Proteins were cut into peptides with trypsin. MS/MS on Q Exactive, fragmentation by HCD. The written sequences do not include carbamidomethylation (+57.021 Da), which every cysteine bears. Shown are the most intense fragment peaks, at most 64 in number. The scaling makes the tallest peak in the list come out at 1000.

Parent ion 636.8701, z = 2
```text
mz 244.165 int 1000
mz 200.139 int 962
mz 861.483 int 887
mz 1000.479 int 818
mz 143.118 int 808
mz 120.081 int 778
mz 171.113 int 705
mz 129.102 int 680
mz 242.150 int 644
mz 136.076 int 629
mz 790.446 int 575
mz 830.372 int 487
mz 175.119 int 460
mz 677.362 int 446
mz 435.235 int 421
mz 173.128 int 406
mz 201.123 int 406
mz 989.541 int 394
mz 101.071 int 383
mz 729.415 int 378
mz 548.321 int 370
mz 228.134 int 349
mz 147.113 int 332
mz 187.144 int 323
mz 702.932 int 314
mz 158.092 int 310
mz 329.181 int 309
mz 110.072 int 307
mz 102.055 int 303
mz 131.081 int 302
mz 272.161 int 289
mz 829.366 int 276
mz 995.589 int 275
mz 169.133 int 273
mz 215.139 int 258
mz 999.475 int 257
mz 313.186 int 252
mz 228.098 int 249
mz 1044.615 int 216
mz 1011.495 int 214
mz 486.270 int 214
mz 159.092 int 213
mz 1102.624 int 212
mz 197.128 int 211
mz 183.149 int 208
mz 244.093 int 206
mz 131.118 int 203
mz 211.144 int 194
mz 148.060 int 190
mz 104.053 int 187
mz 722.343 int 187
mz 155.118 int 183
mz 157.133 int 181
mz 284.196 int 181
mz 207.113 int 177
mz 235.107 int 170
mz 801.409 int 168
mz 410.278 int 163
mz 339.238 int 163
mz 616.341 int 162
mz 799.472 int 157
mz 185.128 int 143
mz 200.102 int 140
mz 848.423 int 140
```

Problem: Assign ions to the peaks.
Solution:
y1 +R: 175.119
y3 +PY: 435.235
y4 +L: 548.321
y5 +E: 677.362
y6 +L: 790.446
y7 +A: 861.483
y8 +Q: 989.541
y9 +L: 1102.624
b2 +AV: 171.113
b3 +L: 284.196
y1-17: 158.092
y8-18^2: 486.270
a2: 143.118
int. LQA: 313.186
Imm-Q: 101.071
Imm-E: 102.055
Imm-Y: 136.076

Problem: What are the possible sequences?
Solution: AVLQALELPYR
Posterior probability: 0.99
Also possible: nothing close

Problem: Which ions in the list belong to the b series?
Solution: b2 and b3.

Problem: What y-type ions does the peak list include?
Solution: y1, y3, y4, y5, y6, y7, y8 and y9.

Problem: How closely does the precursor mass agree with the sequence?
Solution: The calculated value is m/z 636.8692, and the resulting error is +1.5 ppm.

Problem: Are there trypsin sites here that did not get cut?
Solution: Zero.